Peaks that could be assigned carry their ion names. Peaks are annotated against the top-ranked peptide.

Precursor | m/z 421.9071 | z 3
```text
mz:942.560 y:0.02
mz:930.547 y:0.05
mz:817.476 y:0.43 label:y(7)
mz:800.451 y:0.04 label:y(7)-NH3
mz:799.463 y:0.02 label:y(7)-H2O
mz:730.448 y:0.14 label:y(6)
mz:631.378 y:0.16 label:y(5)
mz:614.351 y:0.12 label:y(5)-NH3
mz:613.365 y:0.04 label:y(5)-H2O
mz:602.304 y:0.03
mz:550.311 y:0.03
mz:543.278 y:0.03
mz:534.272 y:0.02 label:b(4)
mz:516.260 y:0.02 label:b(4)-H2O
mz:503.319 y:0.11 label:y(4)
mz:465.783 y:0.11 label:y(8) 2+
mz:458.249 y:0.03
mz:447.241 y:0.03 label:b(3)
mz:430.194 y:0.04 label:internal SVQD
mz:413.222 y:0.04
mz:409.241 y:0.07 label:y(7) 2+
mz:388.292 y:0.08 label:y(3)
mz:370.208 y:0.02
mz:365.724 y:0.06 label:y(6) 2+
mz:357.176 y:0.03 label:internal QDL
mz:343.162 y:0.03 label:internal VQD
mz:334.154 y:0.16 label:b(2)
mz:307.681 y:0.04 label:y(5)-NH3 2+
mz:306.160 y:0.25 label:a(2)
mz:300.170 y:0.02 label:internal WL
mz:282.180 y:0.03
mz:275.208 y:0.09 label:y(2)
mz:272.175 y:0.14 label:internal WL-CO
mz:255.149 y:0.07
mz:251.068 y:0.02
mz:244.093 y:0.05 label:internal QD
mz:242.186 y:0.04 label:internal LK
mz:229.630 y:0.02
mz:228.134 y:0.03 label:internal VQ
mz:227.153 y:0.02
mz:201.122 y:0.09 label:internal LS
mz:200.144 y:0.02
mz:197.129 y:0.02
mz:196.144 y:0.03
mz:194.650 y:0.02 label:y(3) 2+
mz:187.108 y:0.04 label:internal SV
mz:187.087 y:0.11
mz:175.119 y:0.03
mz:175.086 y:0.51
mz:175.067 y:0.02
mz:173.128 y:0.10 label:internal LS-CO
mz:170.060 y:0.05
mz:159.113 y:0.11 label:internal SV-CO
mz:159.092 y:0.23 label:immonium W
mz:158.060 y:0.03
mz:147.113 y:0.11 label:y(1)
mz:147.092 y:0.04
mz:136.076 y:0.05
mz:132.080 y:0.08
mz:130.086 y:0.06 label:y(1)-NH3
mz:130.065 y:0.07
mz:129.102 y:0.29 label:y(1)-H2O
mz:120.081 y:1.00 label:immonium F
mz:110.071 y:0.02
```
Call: FWLSVQDLKK
Certainty: 0.99
Theoretical neutral mass: 1262.7023 Da; Error: -2.2 ppm; Share of listed intensity explained: 75%; Backbone bonds with an ion: 8 of 9; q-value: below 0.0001; Source protein: Regulator of G-protein signaling 6 (Rgs6, Q9Z2H2); Residues: 365-374; Order taken from the database: F1-W2

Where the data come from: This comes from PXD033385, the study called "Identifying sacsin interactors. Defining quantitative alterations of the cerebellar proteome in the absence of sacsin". Organisms in this study: Homo sapiens and Mus musculus. The digesting enzyme was trypsin. Fragmentation type: HCD.